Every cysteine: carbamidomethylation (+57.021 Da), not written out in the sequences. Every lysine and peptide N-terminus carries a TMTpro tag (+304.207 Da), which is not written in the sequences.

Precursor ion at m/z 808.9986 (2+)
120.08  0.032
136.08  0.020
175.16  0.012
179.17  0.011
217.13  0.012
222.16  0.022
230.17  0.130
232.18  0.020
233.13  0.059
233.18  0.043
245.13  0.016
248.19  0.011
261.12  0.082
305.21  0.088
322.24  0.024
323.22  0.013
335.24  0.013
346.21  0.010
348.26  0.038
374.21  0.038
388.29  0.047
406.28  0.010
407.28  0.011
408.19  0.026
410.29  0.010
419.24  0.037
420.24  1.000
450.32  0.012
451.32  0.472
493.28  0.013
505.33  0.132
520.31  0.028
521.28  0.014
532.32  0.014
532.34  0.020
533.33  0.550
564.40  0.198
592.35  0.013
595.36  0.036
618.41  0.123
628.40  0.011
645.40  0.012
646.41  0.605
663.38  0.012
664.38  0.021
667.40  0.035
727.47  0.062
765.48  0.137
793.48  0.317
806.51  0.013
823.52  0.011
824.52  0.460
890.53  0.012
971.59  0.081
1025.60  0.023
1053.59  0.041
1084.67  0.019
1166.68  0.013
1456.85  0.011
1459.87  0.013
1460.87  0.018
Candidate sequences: {"DILFPYIK": "firm, 99%"}
Chemical formula: C67[13C]14H127N11[15N]4O18 | Monoisotopic mass: 1615.9835 Da | Share of listed intensity explained: 86% | Cleavages seen: 7 of 7 | Neutral mass: 1615.983 Da | Stretches of unproven order: none
Peak assignments:
- immonium F, 120.08
- immonium Y, 136.08
- int FP-CO, 217.13
- int PY-CO, 233.13
- int FP, 245.13
- int PY, 261.12
- cleaved tag, 305.21
- int PYI, 374.21
- int FPY, 408.19
- b1, 420.24
- y1, 451.32
- a2, 505.33
- int LFPY, 521.28
- b2, 533.33
- y2, 564.40
- a3, 618.41
- b3-H2O, 628.40
- b3, 646.41
- y3, 727.47
- a4, 765.48
- b4, 793.48
- y4-H2O, 806.51
- y4, 824.52
- b5, 890.53
- y5, 971.59
- a6, 1025.60
- b6, 1053.59
- y6, 1084.67
- b7, 1166.68

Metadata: The sample was prepared from Rattus norvegicus. Sample conditions: material: whole brain. The digest was prepared with trypsin. Spectra were recorded on Orbitrap Fusion using HCD fragmentation.